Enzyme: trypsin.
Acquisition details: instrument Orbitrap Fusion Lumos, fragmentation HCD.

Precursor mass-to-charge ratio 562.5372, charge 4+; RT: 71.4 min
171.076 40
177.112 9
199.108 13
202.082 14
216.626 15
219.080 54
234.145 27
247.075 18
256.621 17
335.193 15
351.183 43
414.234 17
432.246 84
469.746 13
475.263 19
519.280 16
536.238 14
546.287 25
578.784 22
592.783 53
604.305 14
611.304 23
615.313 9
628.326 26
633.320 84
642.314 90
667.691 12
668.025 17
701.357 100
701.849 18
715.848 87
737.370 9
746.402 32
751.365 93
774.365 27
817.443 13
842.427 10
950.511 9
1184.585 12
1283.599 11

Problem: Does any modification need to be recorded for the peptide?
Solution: No modification to report.

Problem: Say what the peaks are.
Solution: {"199.108": "int(PT)", "202.082": "int(SN)", "216.626": "y4^2+", "219.080": "a2", "234.145": "y2", "247.075": "b2", "335.193": "y3", "414.234": "y4-18", "432.246": "y4", "536.238": "b9^2+", "546.287": "y5", "592.783": "b10^2+", "615.313": "y6-18", "633.320": "y6", "642.314": "b11^2+", "667.691": "y18^3+", "668.025": "y18^3+ 13C", "715.848": "b12^2+", "746.402": "y7", "751.365": "b13^2+", "817.443": "y8", "842.427": "b15-18^2+"}

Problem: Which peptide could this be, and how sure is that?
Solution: {"DMASFHERPIVFALSNPTSK": "99%"}

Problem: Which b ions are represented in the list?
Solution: b2, b9, b10, b11, b12 and b13.